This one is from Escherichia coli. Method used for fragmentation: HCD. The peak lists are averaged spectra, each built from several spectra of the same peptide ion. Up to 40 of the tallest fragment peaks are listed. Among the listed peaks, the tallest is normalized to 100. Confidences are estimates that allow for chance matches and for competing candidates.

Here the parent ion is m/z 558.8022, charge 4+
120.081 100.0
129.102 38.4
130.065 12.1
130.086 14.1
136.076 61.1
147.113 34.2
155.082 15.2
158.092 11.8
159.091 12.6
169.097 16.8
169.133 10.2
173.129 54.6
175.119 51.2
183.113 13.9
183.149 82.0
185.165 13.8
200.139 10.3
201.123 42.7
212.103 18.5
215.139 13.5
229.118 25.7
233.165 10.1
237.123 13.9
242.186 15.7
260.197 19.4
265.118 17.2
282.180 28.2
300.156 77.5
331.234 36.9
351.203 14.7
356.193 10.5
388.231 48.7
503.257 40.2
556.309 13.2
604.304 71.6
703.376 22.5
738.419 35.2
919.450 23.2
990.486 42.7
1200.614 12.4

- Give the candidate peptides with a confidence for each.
  TVINQVTYLPIASEVTDVNR (0.99)

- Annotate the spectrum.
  {"imm Y": 136.076, "y1-NH3": 158.092, "a2": 173.129, "y1": 175.119, "b2-H2O": 183.113, "b2": 201.123, "internal EV": 229.118, "internal TY-CO": 237.123, "internal TY": 265.118, "internal PIA": 282.180, "internal INQ": 356.193, "y3": 388.231, "y4": 503.257, "b5": 556.309, "y5": 604.304, "y6": 703.376, "b7-H2O": 738.419, "y8": 919.450, "y9": 990.486, "y11": 1200.614}

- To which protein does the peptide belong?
  Periplasmic oligopeptide-binding protein OppA (oppA, P23843), residues 242 to 261.